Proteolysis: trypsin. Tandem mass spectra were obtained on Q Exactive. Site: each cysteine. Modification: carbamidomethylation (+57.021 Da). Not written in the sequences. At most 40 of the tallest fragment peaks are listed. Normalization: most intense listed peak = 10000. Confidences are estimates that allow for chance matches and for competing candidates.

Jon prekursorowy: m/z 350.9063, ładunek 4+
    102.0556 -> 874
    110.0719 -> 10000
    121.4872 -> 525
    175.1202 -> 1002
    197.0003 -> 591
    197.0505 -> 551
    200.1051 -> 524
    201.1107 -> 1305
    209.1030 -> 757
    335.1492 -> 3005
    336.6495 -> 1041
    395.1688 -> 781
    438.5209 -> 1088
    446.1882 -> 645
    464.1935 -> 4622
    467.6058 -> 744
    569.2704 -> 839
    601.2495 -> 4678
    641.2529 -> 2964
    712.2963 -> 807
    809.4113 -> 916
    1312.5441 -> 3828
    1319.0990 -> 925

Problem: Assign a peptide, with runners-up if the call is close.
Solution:
1) AQEERDAHECR (confidence 99%)

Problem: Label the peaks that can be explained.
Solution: Imm-E at 102.0556 | Imm-H at 110.0719 | y1 at 175.1202 | b2 at 200.1051 | int AH at 209.1030 | y2 at 335.1492 | y5(2+) at 336.6495 | y3-H2O at 446.1882 | y3 at 464.1935 | y4 at 601.2495 | b6-NH3 at 712.2963 | y10-NH3 at 1312.5441

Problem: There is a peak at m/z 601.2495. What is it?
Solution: Peak m/z 601.2495 -> y4: the last 4 residues (HECR), charge 1+.

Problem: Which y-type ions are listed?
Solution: y1, y2, y3, y4 and y5.

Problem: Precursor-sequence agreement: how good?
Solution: Calculated m/z 350.9047 implies an error of +4.4 ppm.